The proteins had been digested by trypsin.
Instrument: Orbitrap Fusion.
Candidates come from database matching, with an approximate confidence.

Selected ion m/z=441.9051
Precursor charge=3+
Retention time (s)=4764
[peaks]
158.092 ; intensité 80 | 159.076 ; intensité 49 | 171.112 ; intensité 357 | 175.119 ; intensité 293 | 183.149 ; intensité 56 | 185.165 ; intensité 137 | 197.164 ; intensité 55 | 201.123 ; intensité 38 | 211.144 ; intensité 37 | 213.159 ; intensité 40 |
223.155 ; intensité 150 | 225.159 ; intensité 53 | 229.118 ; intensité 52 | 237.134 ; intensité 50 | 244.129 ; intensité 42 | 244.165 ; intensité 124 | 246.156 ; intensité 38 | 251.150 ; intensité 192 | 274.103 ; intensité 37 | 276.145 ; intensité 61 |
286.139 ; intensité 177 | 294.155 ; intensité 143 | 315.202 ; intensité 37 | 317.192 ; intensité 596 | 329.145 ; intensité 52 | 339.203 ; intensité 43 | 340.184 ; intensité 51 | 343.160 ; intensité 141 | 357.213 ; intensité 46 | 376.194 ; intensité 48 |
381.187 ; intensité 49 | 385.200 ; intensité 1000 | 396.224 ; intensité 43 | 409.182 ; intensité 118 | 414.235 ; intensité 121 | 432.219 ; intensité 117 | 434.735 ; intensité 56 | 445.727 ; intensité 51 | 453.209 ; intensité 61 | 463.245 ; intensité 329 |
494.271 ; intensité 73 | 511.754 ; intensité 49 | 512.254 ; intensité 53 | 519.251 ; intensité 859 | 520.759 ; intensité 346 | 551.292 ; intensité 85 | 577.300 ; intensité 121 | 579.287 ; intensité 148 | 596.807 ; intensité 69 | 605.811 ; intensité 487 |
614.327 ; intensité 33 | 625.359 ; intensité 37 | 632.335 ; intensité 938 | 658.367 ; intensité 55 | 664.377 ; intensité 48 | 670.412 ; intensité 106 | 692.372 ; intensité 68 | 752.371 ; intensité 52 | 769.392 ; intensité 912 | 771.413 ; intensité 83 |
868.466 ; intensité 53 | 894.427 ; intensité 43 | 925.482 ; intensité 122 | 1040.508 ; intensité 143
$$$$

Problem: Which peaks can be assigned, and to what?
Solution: 175.119 (y1 +R) | 246.156 (y2 +A) | 317.192 (y3 +A) | 432.219 (y4 +D) | 519.251 (y5 +S) | 632.335 (y6 +L) | 769.392 (y7 +H) | 385.200 (y7++) | 868.466 (y8 +V) | 434.735 (y8++) | 925.482 (y9 +G) | 463.245 (y9++) | 1040.508 (y10 +D) | 520.759 (y10++) | 577.300 (y11++ +L) | 605.811 (y12++ +G) | 171.112 (b2 +LG) | 692.372 (b7) | 158.092 (y1-NH3) | 614.327 (y6-H2O) | 752.371 (y7-NH3) | 376.194 (y7-H2O++) | 511.754 (y10-H2O++) | 596.807 (y12-H2O++) | 664.377 (a7) | 201.123 (int LS) | 223.155 (int HL-CO) | 229.118 (int LD) | 237.134 (int VH) | 251.150 (int HL) | 274.103 (int SDA) | 286.139 (int GLD) | 294.155 (int GVH) | 343.160 (int GLDG) | 409.182 (int DGVH) | 453.209 (int HLSD) | 512.254 (y10-H2O++ isotope)

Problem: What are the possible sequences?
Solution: LGLDGVHLSDAAR
Posterior probability: 99%
Alternative assignments: none

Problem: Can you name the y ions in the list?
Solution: y1, y2, y3, y4, y5, y6, y7, y8, y9, y10, y11 and y12.

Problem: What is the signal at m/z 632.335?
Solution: m/z 632.335 is due to y6, that is, the last 6 residues (LSDAAR), charge 1+.